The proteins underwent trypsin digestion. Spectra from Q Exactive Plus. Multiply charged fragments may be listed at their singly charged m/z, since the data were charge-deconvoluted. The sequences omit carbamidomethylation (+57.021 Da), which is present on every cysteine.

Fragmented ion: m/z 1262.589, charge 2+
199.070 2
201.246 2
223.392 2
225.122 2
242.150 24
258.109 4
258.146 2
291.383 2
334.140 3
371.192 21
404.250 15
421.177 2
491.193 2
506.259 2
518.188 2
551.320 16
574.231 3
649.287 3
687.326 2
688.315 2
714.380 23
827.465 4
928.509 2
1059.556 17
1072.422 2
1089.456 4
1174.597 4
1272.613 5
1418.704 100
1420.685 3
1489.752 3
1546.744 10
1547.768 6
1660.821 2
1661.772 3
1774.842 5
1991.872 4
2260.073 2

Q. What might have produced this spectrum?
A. IQEYDTNNGAPFDMTIYFKEK
Probability: 99%

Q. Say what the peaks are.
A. [(225.122, "b(2)-NH3+"), (242.150, "b(2)+"), (258.109, "internal QE"), (258.146, "y(2)-H2O+"), (371.192, "b(3)+"), (404.250, "y(3)+"), (491.193, "internal PFDM"), (551.320, "y(4)+"), (649.287, "b(5)+"), (714.380, "y(5)+"), (827.465, "y(6)+"), (928.509, "y(7)+"), (1059.556, "y(8)+"), (1089.456, "b(10)-NH3+"), (1418.704, "y(11)+"), (1489.752, "y(12)+"), (1546.744, "y(13)+"), (1660.821, "y(14)+"), (1774.842, "y(15)+")]

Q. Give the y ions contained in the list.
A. y3, y4, y5, y6, y7, y8, y11, y12, y13, y14 and y15.

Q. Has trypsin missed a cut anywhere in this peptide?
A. Total missed: 1 (after K19).